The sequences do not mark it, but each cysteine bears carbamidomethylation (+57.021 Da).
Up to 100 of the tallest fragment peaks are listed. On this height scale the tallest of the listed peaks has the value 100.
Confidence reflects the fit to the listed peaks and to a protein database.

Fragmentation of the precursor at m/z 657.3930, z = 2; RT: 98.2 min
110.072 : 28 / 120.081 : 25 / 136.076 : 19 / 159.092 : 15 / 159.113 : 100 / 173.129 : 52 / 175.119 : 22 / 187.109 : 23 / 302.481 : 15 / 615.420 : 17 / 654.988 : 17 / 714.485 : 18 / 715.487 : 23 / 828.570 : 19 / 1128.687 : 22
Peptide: SVDNALVLTLLR - good
PTMs: none
Mass error: -0.0 ppm
Explained intensity: 43%
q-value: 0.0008
Measured neutral mass: 1312.771 Da
Stretches of unproven order: S1-V2, D3-L6, L8-L11
Fragment assignments: [(175.12, "y1"), (615.42, "y5"), (714.49, "y6"), (187.11, "b2"), (159.11, "a2")]

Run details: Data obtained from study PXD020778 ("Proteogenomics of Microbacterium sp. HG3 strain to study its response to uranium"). Sample organism: Microbacterium sp. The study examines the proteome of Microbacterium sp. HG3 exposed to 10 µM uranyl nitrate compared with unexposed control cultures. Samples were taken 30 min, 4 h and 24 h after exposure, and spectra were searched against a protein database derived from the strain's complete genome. Protease used: trypsin. Acquired on Q Exactive HF.